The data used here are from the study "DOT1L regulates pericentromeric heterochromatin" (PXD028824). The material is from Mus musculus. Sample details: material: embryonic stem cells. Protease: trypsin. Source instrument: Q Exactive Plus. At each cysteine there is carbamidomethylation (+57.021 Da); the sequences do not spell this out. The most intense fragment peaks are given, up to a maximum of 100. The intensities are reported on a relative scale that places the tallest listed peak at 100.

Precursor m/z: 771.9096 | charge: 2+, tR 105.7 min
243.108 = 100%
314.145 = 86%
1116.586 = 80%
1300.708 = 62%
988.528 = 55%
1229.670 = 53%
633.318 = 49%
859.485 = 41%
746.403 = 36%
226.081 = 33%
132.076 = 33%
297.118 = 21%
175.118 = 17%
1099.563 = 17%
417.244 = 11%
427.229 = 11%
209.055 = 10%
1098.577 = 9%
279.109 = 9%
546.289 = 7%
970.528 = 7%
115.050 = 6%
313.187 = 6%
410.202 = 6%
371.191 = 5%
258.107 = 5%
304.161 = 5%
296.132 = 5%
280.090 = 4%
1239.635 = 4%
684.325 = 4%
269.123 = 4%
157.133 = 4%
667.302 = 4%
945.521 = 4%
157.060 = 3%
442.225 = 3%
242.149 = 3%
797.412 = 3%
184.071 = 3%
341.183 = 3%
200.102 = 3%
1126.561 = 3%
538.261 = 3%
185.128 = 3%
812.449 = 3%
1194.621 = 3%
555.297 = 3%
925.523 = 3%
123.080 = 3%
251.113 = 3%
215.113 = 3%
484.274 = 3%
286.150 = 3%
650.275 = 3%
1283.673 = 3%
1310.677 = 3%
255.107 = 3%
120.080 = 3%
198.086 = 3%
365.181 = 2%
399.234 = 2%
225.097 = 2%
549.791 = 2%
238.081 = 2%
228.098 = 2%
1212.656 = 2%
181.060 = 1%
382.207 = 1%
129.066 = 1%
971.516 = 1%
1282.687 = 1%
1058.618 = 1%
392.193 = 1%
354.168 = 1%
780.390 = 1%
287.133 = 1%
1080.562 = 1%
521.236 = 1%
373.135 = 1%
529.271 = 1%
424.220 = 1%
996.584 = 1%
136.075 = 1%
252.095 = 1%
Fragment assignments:
- int AL-CO, 157.133
- y1, 175.118
- int AL, 185.128
- int QA, 200.102
- a2, 215.113
- b2-H2O, 225.097
- b2-NH3, 226.081
- int LQ, 242.149
- b2, 243.108
- int QE, 258.107
- a3, 286.150
- y2-NH3, 287.133
- b3-H2O, 296.132
- b3-NH3, 297.118
- y2, 304.161
- int QAL, 313.187
- b3, 314.145
- int LQE, 371.191
- y3-H2O, 399.234
- b4-NH3, 410.202
- y3, 417.244
- b4, 427.229
- int ALQE, 442.225
- int LQEL, 484.274
- b5-NH3, 538.261
- y4, 546.289
- y9-H2O++, 549.791
- y5, 633.318
- b6-NH3, 667.302
- b6, 684.325
- y6, 746.403
- b7-NH3, 780.390
- b7, 797.412
- y7, 859.485
- y8, 988.528
- y9-H2O, 1098.577
- y9-NH3, 1099.563
- y9, 1116.586
- b10, 1126.561
- y10, 1229.670
- y11-H2O, 1282.687
- y11-NH3, 1283.673
- y11, 1300.708
Best match: NQALQELISELER
Assignment confidence: almost certain
Molecular formula: C65H111N19O24
Theoretical neutral mass: 1541.8049 Da
Error: -0.2 ppm
Matched intensity: 84%
Bond coverage: 11 of 12
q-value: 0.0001
Taxon: Mus musculus
Order not fixed by the main ion series: N1-Q2